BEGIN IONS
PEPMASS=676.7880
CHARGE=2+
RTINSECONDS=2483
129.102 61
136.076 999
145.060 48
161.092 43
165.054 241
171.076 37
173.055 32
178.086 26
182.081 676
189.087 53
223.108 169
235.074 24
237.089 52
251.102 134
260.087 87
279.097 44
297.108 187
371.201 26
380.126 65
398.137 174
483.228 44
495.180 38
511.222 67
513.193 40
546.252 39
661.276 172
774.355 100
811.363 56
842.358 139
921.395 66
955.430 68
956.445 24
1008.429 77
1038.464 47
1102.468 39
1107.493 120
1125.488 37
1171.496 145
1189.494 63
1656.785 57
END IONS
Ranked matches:
* YSM(ox)IKGDTSGDY	0.99
Calculated mass: 1351.5602 Da
Intensity explained: 77%
Bond coverage: 7 of 11
Protein's organism: Homo sapiens
Marked peaks:
imm(Y): 136.076
internal SG: 145.060
internal TS-CO: 161.092
internal TS-H2O: 171.076
internal GD: 173.055
y1: 182.081
internal TS: 189.087
a2: 223.108
internal SM(ox): 235.074
b2: 251.102
internal SGD: 260.087
y2-H2O: 279.097
y2: 297.108
b3-H2O: 380.126
b3: 398.137
a4: 483.228
b4: 511.222
b7: 811.363
y8: 842.358
y9: 955.430
b10-H2O: 1038.464
y10: 1102.468
b11-CH4SO: 1107.493
b11: 1171.496
y11: 1189.494

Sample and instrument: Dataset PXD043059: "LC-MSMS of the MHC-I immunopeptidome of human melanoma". Biological source: Homo sapiens. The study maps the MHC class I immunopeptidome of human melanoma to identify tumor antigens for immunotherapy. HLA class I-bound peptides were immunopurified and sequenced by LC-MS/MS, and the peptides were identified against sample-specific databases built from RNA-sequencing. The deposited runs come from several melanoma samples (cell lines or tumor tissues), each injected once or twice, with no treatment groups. Conditions of this sample: extract: MHC class I immunoprecipitated peptides. These are peptides measured without any protease digest. Acquisition instrument: orbitrap.